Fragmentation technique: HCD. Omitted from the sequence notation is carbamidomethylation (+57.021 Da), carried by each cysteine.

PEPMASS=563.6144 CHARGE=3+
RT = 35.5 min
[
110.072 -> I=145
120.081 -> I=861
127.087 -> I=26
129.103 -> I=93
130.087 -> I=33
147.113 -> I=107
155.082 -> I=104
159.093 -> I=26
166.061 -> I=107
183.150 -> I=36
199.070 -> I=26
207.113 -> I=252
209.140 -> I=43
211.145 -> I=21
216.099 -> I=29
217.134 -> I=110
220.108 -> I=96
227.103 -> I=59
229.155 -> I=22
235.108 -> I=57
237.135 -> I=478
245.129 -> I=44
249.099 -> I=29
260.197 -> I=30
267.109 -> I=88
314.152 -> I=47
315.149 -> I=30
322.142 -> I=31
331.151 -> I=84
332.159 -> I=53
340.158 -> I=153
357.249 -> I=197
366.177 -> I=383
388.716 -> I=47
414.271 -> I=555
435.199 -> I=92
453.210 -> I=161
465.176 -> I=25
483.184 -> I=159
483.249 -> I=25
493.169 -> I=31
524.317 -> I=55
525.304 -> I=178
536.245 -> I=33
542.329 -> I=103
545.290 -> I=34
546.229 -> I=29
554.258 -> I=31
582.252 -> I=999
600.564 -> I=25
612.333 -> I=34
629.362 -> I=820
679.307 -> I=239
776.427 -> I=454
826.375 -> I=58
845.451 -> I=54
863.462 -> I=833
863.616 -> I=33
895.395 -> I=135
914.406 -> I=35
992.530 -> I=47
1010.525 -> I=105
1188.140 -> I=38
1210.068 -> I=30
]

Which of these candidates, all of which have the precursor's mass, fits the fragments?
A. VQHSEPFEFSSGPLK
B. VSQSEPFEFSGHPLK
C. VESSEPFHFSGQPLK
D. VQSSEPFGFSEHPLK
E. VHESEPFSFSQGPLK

Option E: VHESEPFSFSQGPLK.

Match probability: 0.99
Ion assignments: {"110.072": "imm(H)", "120.081": "imm(F)", "127.087": "int(GP-28)", "129.103": "y1-18", "130.087": "y1-17", "147.113": "y1", "155.082": "int(GP)", "183.150": "int(PL-28)", "207.113": "int(FS-28)", "209.140": "a2", "211.145": "int(PL)", "216.099": "int(SQ)", "217.134": "int(PF-28)", "227.103": "int(EP)", "235.108": "int(FS)", "237.135": "b2", "245.129": "int(PF)", "249.099": "int(HE-18)", "260.197": "y2", "267.109": "int(HE)", "314.152": "int(PFS-18)", "322.142": "int(SFS)", "331.151": "b6-18(2+)", "332.159": "int(PFS)", "340.158": "b6(2+)", "357.249": "y3", "366.177": "b3", "388.716": "y7(2+)", "414.271": "y4", "435.199": "b4-18", "453.210": "b4", "483.184": "int(HESE)", "525.304": "y5-17", "542.329": "y5", "545.290": "y10-18(2+)", "554.258": "a5", "582.252": "b5", "612.333": "y6-17", "629.362": "y6", "679.307": "b6", "776.427": "y7", "826.375": "b7", "845.451": "y8-18", "863.462": "y8", "895.395": "b8-18", "1010.525": "y9"}